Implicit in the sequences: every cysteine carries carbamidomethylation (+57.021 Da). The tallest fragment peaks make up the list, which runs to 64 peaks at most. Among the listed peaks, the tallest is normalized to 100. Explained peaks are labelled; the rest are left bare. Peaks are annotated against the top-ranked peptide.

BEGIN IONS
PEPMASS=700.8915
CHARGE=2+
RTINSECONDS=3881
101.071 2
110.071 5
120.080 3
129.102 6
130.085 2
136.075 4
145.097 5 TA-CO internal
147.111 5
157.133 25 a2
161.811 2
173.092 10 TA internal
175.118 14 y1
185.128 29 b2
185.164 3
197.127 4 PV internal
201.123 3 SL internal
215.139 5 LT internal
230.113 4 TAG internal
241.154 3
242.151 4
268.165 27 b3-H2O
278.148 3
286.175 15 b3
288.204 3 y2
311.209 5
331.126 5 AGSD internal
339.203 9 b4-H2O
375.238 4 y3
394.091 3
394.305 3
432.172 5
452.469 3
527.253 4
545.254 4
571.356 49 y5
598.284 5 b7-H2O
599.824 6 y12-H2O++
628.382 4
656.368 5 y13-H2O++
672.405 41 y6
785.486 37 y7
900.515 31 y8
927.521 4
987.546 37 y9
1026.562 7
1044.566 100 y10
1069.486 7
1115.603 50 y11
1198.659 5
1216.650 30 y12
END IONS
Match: ALTAGSDITPVSLR
Certainty: 99%
PTMs: none | Calculated monoisotopic mass: 1399.7671 Da | Matched intensity: 85% | From protein: MIZ/SP-RING zinc finger domain-containing protein (TGME49_244910, S8GPW1) | Protein positions: 897-910 | Organism: Toxoplasma gondii

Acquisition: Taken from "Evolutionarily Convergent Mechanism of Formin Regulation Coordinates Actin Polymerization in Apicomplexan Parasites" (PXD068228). Species: Toxoplasma gondii ME49. Conditions of this sample: strain: ME49; extract: in-gel tryptic digest. Protease used: trypsin. The peptides were measured on Orbitrap Eclipse.